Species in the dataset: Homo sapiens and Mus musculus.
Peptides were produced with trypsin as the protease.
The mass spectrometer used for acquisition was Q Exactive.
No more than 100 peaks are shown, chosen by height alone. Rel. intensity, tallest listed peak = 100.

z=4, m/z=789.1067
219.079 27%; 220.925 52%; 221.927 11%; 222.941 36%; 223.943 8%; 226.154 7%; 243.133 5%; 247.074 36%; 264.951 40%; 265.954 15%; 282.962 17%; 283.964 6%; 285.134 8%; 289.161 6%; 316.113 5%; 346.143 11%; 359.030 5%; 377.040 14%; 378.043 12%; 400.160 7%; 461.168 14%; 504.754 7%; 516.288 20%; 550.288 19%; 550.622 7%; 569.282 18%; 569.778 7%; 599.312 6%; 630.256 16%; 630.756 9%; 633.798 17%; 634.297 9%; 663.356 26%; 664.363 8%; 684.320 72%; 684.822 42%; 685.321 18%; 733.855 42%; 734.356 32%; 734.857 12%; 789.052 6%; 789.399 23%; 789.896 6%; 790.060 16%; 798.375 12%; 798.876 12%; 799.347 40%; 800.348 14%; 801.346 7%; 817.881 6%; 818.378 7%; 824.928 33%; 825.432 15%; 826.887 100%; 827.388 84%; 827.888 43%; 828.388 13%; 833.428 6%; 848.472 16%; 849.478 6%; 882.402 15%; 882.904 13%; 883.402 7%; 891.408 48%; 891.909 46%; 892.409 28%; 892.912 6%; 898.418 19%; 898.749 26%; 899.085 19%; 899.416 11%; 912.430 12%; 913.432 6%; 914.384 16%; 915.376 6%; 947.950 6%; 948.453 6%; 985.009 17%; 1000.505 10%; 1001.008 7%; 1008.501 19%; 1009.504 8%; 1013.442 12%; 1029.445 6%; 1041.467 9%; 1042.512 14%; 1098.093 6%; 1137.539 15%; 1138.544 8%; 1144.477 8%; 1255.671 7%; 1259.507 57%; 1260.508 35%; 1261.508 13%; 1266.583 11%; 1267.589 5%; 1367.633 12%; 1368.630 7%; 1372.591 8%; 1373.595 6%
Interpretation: N(deam)MVDPKDIDDDLEGEVTEEC(cam)GKFGAVNR
Confidence in the match: confident, 98%
Mods: deamidation on N1 and carbamidomethylation on C20
Elemental formula: C130H205N35O52S2
Theoretical neutral mass: 3152.3914 Da
Precursor mass error: +2.0 ppm
Intensity explained: 69%
Bonds covered: 18 of 27
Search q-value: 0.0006
Order not shown by the fragments: N1-M2, P5-D9, G21-K22, G24-V26, N27-R28
Identified fragments: 219.08 a2, 226.15 internal-PK, 243.13 internal-LE, 247.07 b2, 289.16 y2, 316.11 internal-EGE, 346.14 b3, 461.17 b4, 504.75 y9 2+, 516.29 y5, 569.28 y10 2+, 569.78 y10 2+ isotope, 630.26 b11 2+, 630.76 b11 2+ isotope, 633.80 y11 2+, 634.30 y11 2+ isotope, 663.36 y6, 664.36 y6 isotope, 684.32 y12 2+, 684.82 y12 2+ isotope, 685.32 y12 2+ 2nd isotope, 733.86 y13 2+, 734.36 y13 2+ isotope, 734.86 y13 2+ 2nd isotope, 798.38 y14 2+, 798.88 y14 2+ isotope, 817.88 y15-H2O 2+, 818.38 y15-NH3 2+, 826.89 y15 2+, 827.39 y15 2+ isotope, 827.89 y15 2+ 2nd isotope, 828.39 y15 2+ 3rd isotope, 848.47 y8, 849.48 y8 isotope, 882.40 y16-H2O 2+, 882.90 y16-H2O 2+ isotope, 883.40 y16-H2O 2+ 2nd isotope, 891.41 y16 2+, 891.91 y16 2+ isotope, 892.41 y16 2+ 2nd isotope, 892.91 y16 2+ 3rd isotope, 898.42 y24 3+, 898.75 y24 3+ isotope, 899.09 y24 3+ 2nd isotope, 899.42 y24 3+ 3rd isotope, 947.95 y17 2+, 948.45 y17 2+ isotope, 1008.50 y9, 1009.50 y9 isotope, 1029.45 b9, 1137.54 y10, 1138.54 y10 isotope, 1144.48 b10, 1259.51 b11, 1260.51 b11 isotope, 1261.51 b11 2nd isotope, 1266.58 y11, 1267.59 y11 isotope, 1367.63 y12, 1368.63 y12 isotope, 1372.59 b12, 1373.60 b12 isotope